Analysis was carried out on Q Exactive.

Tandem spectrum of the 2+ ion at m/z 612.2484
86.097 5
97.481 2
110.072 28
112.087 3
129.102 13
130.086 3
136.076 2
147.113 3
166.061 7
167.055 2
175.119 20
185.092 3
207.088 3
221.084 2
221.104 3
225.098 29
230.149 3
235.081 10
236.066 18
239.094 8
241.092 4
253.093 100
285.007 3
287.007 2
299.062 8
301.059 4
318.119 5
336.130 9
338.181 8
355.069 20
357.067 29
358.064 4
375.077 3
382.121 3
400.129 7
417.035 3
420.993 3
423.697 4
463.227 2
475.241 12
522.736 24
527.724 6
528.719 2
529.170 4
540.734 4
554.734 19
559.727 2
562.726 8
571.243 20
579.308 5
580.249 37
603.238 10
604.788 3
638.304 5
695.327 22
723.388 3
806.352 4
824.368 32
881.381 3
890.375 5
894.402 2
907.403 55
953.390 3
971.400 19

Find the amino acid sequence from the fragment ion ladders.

The neutral mass is 1222.482 Da for the 2+ precursor at m/z 612.2484.

y series, C-terminal residue first, counted from water plus a proton (19.018):
y1 175.119: +156.101 = R
y2 338.181: +163.062 = Y
y3 475.241: +137.060 = H
y4 638.304: +163.063 = Y
y5 695.327: +57.023 = G
y6 824.368: +129.041 = E
y7 971.400: +147.032 = M(+15.99)
How far from the last y ion to MH+? 252.09 = possibly D + H

The b ions, taken from the N-terminus, build up from a proton (1.007):
b2 253.093: +252.086 = possibly D + H
b3 400.129: +147.036 = M(+15.99)
b4 529.170: +129.041 = E

Putting the steps together: <252.086>M(ox)EGYHYR. This is not a full sequence.

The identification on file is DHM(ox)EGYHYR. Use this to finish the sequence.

DH weighs 252.086, for the gap of 252.086.
Peptide mass: 1222.483 Da (calculated).

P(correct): 99%
Peak assignments: y1 (175.119), y2 (338.181), y3 (475.241), y4 (638.304), y5 (695.327), y6 (824.368), y7 (971.400), y8(2+) (554.734), b2 (253.093), b3 (400.129), b4 (529.170), y6-H2O (806.352), y7-CH4SO (907.403), y7-H2O (953.390), y8-CH4SO(2+) (522.736), b2-H2O (235.081), b3-CH4SO (336.130), b3-H2O (382.121), a2 (225.098), parent-CH4SO(2+) (580.249), parent-H2O(2+) (603.238), imm(H) (110.072), imm(R-NH3) (112.087), imm(Y) (136.076)